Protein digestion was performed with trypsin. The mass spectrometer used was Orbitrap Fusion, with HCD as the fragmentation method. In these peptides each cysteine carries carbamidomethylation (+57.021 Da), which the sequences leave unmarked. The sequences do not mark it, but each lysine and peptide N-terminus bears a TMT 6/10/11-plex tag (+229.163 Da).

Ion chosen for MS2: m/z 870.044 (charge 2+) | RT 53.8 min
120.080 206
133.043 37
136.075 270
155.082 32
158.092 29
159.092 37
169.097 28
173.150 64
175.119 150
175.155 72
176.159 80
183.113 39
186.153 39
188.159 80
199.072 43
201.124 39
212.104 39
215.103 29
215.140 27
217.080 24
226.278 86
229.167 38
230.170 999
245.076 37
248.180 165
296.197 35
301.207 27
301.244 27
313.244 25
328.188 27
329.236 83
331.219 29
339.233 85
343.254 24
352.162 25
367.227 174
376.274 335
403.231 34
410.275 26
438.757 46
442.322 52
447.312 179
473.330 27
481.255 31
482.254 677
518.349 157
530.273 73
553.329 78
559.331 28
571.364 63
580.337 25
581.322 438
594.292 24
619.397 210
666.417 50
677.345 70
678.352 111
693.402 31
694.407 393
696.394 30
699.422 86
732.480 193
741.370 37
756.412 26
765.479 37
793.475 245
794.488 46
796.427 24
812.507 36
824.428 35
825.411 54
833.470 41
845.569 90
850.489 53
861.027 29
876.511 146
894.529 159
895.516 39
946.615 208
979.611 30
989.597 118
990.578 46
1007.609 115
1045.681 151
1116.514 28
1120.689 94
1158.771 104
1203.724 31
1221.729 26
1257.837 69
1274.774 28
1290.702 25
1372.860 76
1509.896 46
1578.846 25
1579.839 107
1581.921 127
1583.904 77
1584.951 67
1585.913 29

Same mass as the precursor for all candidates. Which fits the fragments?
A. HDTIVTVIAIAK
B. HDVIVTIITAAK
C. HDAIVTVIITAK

Option B.

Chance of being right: 0.99
Interpreted peaks: tag ion (230.170) | b(2) (482.254) | b(3) (581.322) | b(4) (694.407) | y(1) (376.274) | b(5) (793.475) | y(4) (619.397) | y(7) (946.615) | y(5) (732.480) | y(2) (447.312) | b(1) (367.227) | b(6) (894.529) | y(3) (518.349) | y(8) (1045.681) | b(6)-H2O (876.511) | b(7)-H2O (989.597) | b(7) (1007.609) | y(9) (1158.771) | b(8) (1120.689) | y(6) (845.569) | a(1) (339.233) | a(3) (553.329) | y(11) (1372.860) | y(10) (1257.837) | a(4) (666.417) | b(6)-H2O^2 (438.757) | internal VT (201.124) | internal VT-H2O (183.113) | a(5) (765.479) | b(9)-H2O (1203.724) | a(7) (979.611) | internal DV (215.103) | b(10)-H2O (1274.774) | internal TI (215.140) | internal DVI (328.188) | b(9) (1221.729)